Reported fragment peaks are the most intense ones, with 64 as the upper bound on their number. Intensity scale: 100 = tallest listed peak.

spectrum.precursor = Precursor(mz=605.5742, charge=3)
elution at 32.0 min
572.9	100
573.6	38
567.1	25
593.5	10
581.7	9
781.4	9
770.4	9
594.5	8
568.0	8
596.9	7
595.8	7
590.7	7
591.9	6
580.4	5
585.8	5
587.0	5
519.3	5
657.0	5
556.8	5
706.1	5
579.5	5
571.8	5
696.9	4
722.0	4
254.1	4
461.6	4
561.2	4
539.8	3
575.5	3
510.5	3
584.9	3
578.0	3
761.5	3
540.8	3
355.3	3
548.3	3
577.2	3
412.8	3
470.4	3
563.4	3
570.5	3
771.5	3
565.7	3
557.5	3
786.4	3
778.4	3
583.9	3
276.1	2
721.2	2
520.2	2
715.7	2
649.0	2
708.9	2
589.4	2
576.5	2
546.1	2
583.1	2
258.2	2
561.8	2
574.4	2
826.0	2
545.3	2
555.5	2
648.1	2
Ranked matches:
1. RPT[+79.9663]RESDDEEDEEK, 55%
2. RPTRES[+79.9663]DDEEDEEK, 40%
Species: Mus musculus
Neutral mass: 1813.701 Da
Assigned peaks for the leading candidate:
prec-H3PO4+++: 572.9
y12++: 781.4
b12++: 770.4
b11-H3PO4++: 657.0
b2: 254.1
b7-H3PO4++: 412.8
b8-H3PO4++: 470.4
y6: 778.4
y2: 276.1

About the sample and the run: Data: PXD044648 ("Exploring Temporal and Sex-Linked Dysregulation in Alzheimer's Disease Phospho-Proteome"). The material is from Mus musculus. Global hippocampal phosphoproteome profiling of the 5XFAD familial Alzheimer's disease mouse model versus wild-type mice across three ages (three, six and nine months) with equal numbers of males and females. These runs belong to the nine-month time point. Conditions of this sample: material: hippocampus; time: 9 months of age; extract: TiO2-enriched phosphopeptides. Digestion protease: trypsin. MS/MS on LTQ Orbitrap Elite, fragmentation by CID. Low-resolution MS/MS; allow 0.5 m/z on fragment masses.